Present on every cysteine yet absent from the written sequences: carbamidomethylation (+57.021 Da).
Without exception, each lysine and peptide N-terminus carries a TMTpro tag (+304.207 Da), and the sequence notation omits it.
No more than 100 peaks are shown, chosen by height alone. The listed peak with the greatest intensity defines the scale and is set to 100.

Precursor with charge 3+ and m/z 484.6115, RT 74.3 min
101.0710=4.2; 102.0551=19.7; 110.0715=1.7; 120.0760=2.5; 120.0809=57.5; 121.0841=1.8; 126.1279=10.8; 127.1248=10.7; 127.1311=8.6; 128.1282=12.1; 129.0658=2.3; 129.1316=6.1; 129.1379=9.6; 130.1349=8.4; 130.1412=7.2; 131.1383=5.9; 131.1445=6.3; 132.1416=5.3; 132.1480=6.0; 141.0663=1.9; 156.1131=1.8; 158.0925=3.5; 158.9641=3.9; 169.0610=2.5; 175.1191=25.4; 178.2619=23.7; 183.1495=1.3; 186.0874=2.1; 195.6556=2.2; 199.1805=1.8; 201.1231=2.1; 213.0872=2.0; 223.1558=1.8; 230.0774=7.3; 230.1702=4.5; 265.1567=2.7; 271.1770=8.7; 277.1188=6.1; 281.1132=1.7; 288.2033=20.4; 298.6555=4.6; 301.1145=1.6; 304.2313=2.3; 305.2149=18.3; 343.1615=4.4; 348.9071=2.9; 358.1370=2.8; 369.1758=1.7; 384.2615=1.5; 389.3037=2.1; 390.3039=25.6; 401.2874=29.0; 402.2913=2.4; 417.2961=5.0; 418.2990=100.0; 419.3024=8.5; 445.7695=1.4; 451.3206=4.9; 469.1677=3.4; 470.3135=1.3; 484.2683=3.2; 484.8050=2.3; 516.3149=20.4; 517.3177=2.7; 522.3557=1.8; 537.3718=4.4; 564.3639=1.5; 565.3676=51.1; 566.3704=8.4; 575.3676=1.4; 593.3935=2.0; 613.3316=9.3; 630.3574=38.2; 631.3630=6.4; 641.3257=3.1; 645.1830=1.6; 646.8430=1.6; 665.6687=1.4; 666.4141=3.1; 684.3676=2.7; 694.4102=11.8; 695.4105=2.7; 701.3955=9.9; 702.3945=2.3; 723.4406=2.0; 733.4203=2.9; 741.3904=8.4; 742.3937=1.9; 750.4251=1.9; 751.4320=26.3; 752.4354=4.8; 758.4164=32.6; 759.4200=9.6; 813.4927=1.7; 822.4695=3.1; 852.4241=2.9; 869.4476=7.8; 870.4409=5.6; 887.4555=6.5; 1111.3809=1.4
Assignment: IFEGANDILR
Certainty: 99%
Chemical formula: C59[13C]7H107N15[15N]2O19
Calculated monoisotopic mass: 1450.8105 Da
Share of listed intensity explained: 86%
Cleavages seen: 9 of 9
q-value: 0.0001
From protein: Very long-chain specific acyl-CoA dehydrogenase, mitochondrial (Acadvl, P50544)
Position in protein: 461-470
Protein's organism: Mus musculus
Order taken from the database: none
Labelled peaks: 418.2990: b1, 120.0809: immonium F, 565.3676: b2, 630.3574: y5, 758.4164: y7, 401.2874: y3, 751.4320: b4, 390.3039: a1, 175.1191: y1, 288.2033: y2, 516.3149: y4, 102.0551: immonium E, 305.2149: cleaved tag, 128.1282: tag reporter, 694.4102: b3, 126.1279: tag reporter, 127.1248: tag reporter, 701.3955: y6, 129.1379: tag reporter, 759.4200: y7+i, 613.3316: y5-NH3, 271.1770: y2-NH3, 127.1311: tag reporter, 419.3024: b1+i, 130.1349: tag reporter, 741.3904: y7-NH3, 566.3704: b2+i, 869.4476: y8-H2O, 230.0774: int. ND, 130.1412: tag reporter, 887.4555: y8, 631.3630: y5+i, 131.1445: tag reporter, 277.1188: int. FE, 129.1316: tag reporter, 132.1480: tag reporter, 131.1383: tag reporter, 132.1416: tag reporter, 752.4354: b4+i, 343.1615: int. NDI, 537.3718: a2, 101.0710: int. GA-CO, 158.0925: y1-NH3, 822.4695: b5, 666.4141: a3, 733.4203: b4-H2O, 358.1370: int. GAND, 517.3177: y4+i, 684.3676: y6-NH3, 695.4105: b3+i, 402.2913: y3+i, 129.0658: int. GA, 702.3945: y6+i, 186.0874: int. AN, 723.4406: a4, 742.3937: y7-NH3+i, 121.0841: immonium F+i, 301.1145: int. AND, 384.2615: y3-NH3

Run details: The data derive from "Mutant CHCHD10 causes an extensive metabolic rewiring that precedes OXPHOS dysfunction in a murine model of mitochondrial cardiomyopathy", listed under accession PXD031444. Organism(s): Mus musculus. Sample conditions: material: heart. Proteolysis was carried out with trypsin. Which instrument and fragmentation? Orbitrap Fusion Lumos and HCD.